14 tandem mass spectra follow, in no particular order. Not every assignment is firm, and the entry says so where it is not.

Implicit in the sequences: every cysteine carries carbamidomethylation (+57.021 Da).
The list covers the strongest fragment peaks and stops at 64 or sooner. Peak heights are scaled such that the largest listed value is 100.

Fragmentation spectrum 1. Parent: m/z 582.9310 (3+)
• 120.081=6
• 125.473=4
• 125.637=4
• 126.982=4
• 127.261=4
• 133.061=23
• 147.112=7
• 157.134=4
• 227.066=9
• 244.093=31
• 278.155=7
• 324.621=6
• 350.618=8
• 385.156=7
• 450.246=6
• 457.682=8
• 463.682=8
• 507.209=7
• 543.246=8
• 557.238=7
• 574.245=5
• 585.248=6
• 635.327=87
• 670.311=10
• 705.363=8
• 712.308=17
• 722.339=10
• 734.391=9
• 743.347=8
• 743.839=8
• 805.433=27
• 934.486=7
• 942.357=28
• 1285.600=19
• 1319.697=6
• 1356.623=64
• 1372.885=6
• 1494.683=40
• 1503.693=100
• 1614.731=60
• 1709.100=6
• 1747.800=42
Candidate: DQFAAEIEAVGQQFR, carrying a calcium ion in place of two protons (+37.947 Da) at an undetermined site
Confidence in the match: 90%
Annotated peaks: imm. F = 120.081; b2-NH3 = 227.066; b2 = 244.093; y3 = 450.246; y5 = 635.327; y6 = 734.391; y13-H2O^2 = 743.347; y13-NH3^2 = 743.839; y7 = 805.433; b8 = 942.357; y12 = 1356.623; y13 = 1503.693; y14-NH3 = 1614.731

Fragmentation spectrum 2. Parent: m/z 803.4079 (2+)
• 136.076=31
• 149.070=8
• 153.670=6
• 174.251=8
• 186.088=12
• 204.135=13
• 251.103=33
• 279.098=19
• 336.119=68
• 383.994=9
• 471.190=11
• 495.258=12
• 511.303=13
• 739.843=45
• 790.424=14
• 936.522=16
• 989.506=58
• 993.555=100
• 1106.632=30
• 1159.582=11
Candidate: DYGYLGPSLQHAVGK via the M+1 peak
Confidence in the match: 99%
Annotated peaks: imm. Y = 136.076; y2 = 204.135; a2 = 251.103; b2 = 279.098; b3 = 336.119; y5 = 511.303; y9 = 936.522; y10 = 993.555; y11 = 1106.632

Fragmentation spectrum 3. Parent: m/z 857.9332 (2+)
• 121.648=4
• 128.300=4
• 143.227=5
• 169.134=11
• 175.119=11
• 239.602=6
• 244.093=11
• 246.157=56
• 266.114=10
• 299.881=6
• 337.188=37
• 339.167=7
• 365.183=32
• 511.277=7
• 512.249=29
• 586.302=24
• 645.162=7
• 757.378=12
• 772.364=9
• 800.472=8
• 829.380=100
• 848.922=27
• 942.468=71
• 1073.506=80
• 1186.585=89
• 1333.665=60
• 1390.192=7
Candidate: QGPVFLMIGGEGPADAR
Confidence in the match: 99%
Annotated peaks: y1 = 175.119; int GGE = 244.093; y2 = 246.157; b3-NH3 = 266.114; b4-NH3 = 365.183; b5-NH3 = 512.249; y6 = 586.302; y8 = 772.364; y9 = 829.380; prec-H2O^2 = 848.922; y10 = 942.468; y11 = 1073.506; b12 = 1186.585; y13 = 1333.665

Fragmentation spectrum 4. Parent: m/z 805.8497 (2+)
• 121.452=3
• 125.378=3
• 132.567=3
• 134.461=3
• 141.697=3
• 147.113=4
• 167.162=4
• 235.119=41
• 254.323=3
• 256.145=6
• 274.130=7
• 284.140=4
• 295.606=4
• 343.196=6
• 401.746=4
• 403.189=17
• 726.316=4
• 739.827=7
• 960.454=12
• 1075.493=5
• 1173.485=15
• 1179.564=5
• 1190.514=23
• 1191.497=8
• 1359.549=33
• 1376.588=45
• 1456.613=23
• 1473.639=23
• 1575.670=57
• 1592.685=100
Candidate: HPWDDITYMSPLN and a sodium ion in place of a proton (+21.982 Da), position not fixed by the fragments
Confidence in the match: 90%
Annotated peaks: b2 = 235.119; int PW-CO = 256.145; int PW = 284.140; y3 = 343.196; b3-H2O = 403.189; b12^2 = 739.827; y9 = 1075.493; y10-NH3 = 1173.485; y10 = 1190.514; y11-NH3 = 1359.549; y11 = 1376.588; y12-NH3 = 1456.613; y12 = 1473.639

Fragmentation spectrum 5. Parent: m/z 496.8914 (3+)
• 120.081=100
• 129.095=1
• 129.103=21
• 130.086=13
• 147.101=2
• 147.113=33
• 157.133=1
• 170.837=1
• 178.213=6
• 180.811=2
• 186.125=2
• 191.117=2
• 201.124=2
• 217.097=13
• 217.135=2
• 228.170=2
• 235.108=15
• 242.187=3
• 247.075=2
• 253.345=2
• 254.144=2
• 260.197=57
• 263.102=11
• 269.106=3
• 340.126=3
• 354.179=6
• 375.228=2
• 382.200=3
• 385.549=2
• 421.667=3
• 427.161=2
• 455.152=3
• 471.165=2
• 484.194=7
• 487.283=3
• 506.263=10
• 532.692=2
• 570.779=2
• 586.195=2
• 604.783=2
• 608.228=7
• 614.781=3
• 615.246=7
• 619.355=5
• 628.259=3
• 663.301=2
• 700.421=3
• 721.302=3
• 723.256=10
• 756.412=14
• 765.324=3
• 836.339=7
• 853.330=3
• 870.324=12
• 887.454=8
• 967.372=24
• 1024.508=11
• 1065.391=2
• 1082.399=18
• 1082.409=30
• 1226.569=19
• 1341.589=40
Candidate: FDSDHMHIMDIK
Confidence in the match: 99%
Annotated peaks: imm. F = 120.081; y1-H2O = 129.103; y1-NH3 = 130.086; y1 = 147.113; a2 = 235.108; y2-H2O = 242.187; int MD = 247.075; y2 = 260.197; b2 = 263.102; int HM = 269.106; int SDH = 340.126; y3 = 375.228; int DSDH = 455.152; int SDHM = 471.165; y4 = 506.263; y10-H2O^2 = 604.783; b10^2 = 615.246; y5 = 619.355; y6 = 756.412; b7 = 870.324; y7 = 887.454; y8 = 1024.508; y10 = 1226.569; y11 = 1341.589

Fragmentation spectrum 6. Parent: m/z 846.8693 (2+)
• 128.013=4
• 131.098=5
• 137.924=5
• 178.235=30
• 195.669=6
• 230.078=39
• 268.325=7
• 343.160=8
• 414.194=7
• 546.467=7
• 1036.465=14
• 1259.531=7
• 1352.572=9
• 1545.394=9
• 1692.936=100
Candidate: N[+0.9840]NLANEFSCYANFK
Confidence in the match: 50%
Could also be: NN[+0.9840]LANEFSCYANFK [40%]
Annotated peaks (first sequence): b2 = 230.078; b3 = 343.160; b4 = 414.194; y8 = 1036.465

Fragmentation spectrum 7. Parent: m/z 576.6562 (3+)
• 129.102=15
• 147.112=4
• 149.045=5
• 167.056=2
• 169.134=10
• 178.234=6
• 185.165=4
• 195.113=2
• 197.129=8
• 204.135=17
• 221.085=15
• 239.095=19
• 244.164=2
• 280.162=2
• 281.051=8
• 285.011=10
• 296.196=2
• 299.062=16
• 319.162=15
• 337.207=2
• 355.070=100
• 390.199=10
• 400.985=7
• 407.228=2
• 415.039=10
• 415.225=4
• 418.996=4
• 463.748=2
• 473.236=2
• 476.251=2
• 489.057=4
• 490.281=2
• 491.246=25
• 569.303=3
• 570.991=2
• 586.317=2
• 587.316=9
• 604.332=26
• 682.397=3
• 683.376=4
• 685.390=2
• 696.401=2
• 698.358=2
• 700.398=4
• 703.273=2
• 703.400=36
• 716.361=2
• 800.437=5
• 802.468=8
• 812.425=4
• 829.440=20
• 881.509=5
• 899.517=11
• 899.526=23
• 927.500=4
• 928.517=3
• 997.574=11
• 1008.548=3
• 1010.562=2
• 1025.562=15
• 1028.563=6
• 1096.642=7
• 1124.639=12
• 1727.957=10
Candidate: KTDNKIEPVVITAN[+0.9840]GK
Confidence in the match: 99%
Annotated peaks: y1-H2O = 129.102; y1 = 147.112; int PV-CO = 169.134; int PV = 197.129; y2 = 204.135; int PVV = 296.196; y3 = 319.162; y4 = 390.199; b7^2 = 415.225; b8^2 = 463.748; y5-H2O = 473.236; y5 = 491.246; b5-H2O = 569.303; y6-H2O = 586.317; b5 = 587.316; y6 = 604.332; b6-H2O = 682.397; b6-NH3 = 683.376; y7-H2O = 685.390; b13-H2O^2 = 696.401; b6 = 700.398; y7 = 703.400; y15^2 = 800.437; y8 = 802.468; b7-NH3 = 812.425; b7 = 829.440; y9-H2O = 881.509; y9 = 899.517; a9 = 997.574; b9-NH3 = 1008.548; y10-H2O = 1010.562; b9 = 1025.562; y10 = 1028.563; a10 = 1096.642; b10 = 1124.639; prec = 1727.957

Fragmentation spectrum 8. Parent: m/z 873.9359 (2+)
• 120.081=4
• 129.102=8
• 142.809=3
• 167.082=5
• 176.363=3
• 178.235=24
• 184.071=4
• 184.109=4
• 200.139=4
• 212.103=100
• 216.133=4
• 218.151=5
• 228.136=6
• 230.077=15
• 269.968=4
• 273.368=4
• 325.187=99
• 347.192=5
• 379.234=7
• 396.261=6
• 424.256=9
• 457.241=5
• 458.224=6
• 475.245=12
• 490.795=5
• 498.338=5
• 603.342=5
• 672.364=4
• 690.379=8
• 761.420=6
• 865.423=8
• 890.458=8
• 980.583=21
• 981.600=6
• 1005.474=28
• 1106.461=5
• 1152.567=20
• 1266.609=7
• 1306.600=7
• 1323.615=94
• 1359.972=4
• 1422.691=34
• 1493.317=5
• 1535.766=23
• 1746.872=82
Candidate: NPLVFPP[+15.9949]M[+15.9949]LDIDSEK
Confidence in the match: 15%
Could also be: NPLVFP[+15.9949]PM[+15.9949]LDIDSEK [15%]; anything else [70%]
Annotated peaks (first sequence): imm. F = 120.081; y1-H2O = 129.102; a2 = 184.109; b2 = 212.103; b3 = 325.187; a4 = 396.261; b4 = 424.256; prec-NH3^2 = 865.423; y11-NH3 = 1306.600; y11 = 1323.615; y12 = 1422.691; y13 = 1535.766; prec = 1746.872

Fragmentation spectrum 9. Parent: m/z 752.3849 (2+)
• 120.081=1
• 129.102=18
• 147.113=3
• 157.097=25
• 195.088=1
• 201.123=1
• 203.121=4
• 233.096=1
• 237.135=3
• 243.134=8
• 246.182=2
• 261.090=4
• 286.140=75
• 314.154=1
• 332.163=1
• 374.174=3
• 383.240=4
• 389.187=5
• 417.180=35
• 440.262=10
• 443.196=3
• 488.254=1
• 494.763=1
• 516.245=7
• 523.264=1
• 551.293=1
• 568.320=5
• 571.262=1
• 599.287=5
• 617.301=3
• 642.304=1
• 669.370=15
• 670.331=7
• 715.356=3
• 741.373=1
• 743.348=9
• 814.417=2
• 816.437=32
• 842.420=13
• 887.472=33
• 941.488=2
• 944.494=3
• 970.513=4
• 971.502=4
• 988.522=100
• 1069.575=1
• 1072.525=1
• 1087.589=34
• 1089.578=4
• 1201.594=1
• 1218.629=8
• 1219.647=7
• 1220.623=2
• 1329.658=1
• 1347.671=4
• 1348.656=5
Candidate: [+43.0058]-IEMVTAFTQGHVK
Confidence in the match: 90%
Annotated peaks: imm. F = 120.081; a1 = 129.102; y1 = 147.113; b1 = 157.097; int GH = 195.088; int VT = 201.123; int EM-CO = 233.096; int HV = 237.135; y2 = 246.182; int EM = 261.090; b2 = 286.140; int MVT-H2O = 314.154; int MVT = 332.163; y3 = 383.240; a3 = 389.187; b3 = 417.180; y4 = 440.262; a4 = 488.254; y9^2 = 494.763; b4 = 516.245; y5-NH3 = 551.293; y5 = 568.320; b5-H2O = 599.287; b5 = 617.301; y6 = 669.370; y7 = 816.437; y8 = 887.472; y9-H2O = 970.513; y9-NH3 = 971.502; y9 = 988.522; y10-H2O = 1069.575; y10 = 1087.589; y11-NH3 = 1201.594; y11 = 1218.629; y12-H2O = 1329.658; y12 = 1347.671

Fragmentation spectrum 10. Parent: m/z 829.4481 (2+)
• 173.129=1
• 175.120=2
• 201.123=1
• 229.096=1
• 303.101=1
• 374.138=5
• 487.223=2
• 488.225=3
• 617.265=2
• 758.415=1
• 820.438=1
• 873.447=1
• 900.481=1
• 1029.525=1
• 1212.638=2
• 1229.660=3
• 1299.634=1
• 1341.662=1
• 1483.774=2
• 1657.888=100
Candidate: SIVESLRDELAAAQR
Confidence in the match: 90%
Annotated peaks: a2 = 173.129; y1 = 175.120; b2 = 201.123; y7 = 758.415; prec-H2O^2 = 820.438; y8 = 873.447; b8 = 900.481; b9 = 1029.525; y11-NH3 = 1212.638; y11 = 1229.660; y12-NH3 = 1341.662; b14 = 1483.774; prec = 1657.888

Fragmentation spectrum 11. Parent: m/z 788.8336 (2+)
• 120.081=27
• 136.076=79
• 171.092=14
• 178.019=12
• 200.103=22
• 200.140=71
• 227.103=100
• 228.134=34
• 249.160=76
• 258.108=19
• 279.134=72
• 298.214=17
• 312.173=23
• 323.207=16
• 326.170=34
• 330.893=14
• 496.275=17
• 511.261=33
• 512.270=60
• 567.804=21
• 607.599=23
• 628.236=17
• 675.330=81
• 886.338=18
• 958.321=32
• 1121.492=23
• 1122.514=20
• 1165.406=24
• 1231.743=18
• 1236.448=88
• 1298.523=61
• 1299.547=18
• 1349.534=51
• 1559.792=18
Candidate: NLIANMEYPDDPY and a sodium ion in place of a proton (+21.982 Da), position not fixed by the fragments
Confidence in the match: 40%
Could also be: anything else [60%]
Annotated peaks: imm. Y = 136.076; a2 = 200.140; b2 = 228.134; y2 = 279.134; int LIA = 298.214; b3-H2O = 323.207; y9 = 1165.406; y10 = 1236.448; b11 = 1298.523; y11 = 1349.534

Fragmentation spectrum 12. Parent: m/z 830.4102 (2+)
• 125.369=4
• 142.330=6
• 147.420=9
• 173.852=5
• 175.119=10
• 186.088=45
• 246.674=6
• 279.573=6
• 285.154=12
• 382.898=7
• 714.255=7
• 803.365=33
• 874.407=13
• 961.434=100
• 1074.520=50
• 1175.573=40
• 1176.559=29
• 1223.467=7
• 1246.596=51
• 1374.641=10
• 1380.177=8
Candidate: ANVQATLSAANEQADR via the M+1 peak
Confidence in the match: 99%
Annotated peaks: y1 = 175.119; b2 = 186.088; b3 = 285.154; y7 = 803.365; y8 = 874.407; y9 = 961.434; y10 = 1074.520; y11 = 1175.573; y12 = 1246.596; y13 = 1374.641

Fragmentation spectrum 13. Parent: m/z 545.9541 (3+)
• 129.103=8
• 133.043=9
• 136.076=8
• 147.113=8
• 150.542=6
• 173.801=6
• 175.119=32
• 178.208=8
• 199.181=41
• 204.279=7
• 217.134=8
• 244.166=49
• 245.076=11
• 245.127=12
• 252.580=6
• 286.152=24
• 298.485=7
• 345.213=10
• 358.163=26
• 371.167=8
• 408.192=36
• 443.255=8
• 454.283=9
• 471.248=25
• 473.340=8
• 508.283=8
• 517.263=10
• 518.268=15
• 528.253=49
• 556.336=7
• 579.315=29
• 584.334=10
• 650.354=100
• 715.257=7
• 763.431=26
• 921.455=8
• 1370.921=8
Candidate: LIDEICQIAAYTPK via the M+1 peak
Confidence in the match: 99%
Annotated peaks: y1-H2O = 129.103; imm. C(cam) = 133.043; imm. Y = 136.076; y1 = 147.113; a2 = 199.181; y2 = 244.166; int DE = 245.076; y3 = 345.213; int IDE = 358.163; b4 = 471.248; y4 = 508.283; y9-H2O^2 = 517.263; a5 = 556.336; y5 = 579.315; b5 = 584.334; y6 = 650.354; y7 = 763.431

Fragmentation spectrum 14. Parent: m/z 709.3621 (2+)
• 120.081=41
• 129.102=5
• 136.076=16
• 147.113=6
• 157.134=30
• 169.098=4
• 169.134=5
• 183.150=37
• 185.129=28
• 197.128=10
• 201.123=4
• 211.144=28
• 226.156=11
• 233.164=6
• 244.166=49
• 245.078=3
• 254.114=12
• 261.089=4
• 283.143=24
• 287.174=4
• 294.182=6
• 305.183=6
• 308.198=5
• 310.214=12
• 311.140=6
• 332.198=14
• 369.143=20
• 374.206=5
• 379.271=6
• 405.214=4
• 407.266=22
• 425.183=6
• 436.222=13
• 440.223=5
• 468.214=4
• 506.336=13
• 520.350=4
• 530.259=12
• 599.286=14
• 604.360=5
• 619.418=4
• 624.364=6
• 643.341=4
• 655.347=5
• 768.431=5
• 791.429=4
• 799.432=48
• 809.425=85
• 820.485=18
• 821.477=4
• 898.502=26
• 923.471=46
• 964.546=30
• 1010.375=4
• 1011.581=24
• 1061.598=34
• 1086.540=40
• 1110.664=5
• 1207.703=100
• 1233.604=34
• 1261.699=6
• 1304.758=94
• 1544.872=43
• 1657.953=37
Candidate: ALFYNPLYMGTK
Confidence in the match: 99%
Annotated peaks: imm. F = 120.081; y1-H2O = 129.102; imm. Y = 136.076; y1 = 147.113; a2 = 157.134; b2 = 185.129; y3-H2O = 287.174; y3 = 305.183; b3 = 332.198; int PLY = 374.206; y7^2 = 405.214; int FYN = 425.183; y4 = 436.222; y5 = 599.286; y7 = 809.425; y8 = 923.471; y9 = 1086.540; y10 = 1233.604

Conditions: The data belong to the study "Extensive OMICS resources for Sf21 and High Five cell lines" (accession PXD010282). The study covers Spodoptera frugiperda and Trichoplusia ni. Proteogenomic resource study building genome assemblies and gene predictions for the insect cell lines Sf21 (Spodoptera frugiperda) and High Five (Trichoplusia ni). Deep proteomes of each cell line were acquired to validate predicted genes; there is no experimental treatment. The protease here was trypsin. The software merged each recognised isotope cluster into one peak at charge 1.